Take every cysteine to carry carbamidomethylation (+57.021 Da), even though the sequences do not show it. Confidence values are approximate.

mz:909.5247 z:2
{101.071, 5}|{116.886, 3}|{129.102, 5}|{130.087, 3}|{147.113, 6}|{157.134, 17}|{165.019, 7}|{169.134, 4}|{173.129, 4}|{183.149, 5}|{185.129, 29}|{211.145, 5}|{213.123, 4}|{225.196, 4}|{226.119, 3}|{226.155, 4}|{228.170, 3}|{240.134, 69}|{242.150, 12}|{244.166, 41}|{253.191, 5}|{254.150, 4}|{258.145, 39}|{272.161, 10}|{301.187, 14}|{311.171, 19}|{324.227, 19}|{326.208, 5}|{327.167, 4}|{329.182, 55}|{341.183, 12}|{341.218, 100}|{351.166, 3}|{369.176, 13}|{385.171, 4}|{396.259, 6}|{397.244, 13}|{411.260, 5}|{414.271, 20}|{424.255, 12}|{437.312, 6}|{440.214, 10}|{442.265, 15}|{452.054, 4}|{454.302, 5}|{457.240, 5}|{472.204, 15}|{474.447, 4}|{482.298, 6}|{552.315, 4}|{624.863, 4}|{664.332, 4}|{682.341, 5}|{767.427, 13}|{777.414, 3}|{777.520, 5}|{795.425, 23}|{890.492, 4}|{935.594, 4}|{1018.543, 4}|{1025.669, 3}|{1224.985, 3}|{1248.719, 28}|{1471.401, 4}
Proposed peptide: GSLALQPSEASPLLLPPK
Confidence: 99%
Next best: nothing close
Elemental formula: C83H140N20O25
Error: +2.7 ppm
From protein: NAD(P)H pyrophosphatase NUDT13, mitochondrial (Nudt13, Q8JZU0)
Position in protein: 313-330
Organism: Mus musculus
Observed mass: 1817.035 Da
Residues the ladder does not order: G1-L3, P7-E9, A10-S11, P12-L14
Fragment matches:
101.071,Imm-Q
129.102,y1-H2O
130.087,y1-NH3
147.113,y1
157.134,int LA-CO
183.149,int PL-CO
185.129,int LA
211.145,int PL
226.119,int QP
226.155,y2-H2O
240.134,b3-H2O
242.150,int LQ
244.166,y2
254.150,int SLA-H2O
258.145,b3
272.161,int SLA
301.187,a4
311.171,b4-H2O
324.227,int PLL
329.182,b4
341.218,y3
385.171,int PSEA
411.260,int SPLL
414.271,a5
424.255,b5-H2O
437.312,int PLLL
442.265,b5
454.302,y4
472.204,int PSEAS
552.315,b6-H2O
624.863,y12^2+
777.520,y7
935.594,y9
1248.719,y12

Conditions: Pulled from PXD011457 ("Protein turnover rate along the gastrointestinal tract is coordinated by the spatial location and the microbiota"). The sample was prepared from Mus musculus. The sample: fraction: SAX fraction pH 11. The protease used was trypsin. The fragments were produced by HCD.